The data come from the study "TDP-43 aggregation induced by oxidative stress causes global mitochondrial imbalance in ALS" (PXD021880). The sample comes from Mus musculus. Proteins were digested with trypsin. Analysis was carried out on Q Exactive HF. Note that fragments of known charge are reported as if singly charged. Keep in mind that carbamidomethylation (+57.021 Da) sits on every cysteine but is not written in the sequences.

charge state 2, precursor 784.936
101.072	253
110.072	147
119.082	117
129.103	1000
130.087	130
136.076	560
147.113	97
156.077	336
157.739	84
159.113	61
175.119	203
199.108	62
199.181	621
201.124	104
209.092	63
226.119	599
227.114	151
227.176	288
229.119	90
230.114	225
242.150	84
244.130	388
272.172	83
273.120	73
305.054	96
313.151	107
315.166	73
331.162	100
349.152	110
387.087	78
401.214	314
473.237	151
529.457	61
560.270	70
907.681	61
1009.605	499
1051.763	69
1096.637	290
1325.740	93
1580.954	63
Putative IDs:
1) DKSAASPVVISIPER | 90%
PTMs: none
Calculated monoisotopic mass: 1567.8570 Da
Matched intensity: 38%
Bonds covered: 6 of 14
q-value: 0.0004
Measured neutral mass: 1567.857 Da
Labelled peaks: 175.119 = y1, 226.119 = b2-H2O, 230.114 = SAA internal, 244.130 = b2, 313.151 = b3-H2O, 331.162 = b3, 401.214 = y3, 473.237 = b5, 560.270 = b6, 1009.605 = y9, 1096.637 = y10, 1325.740 = y13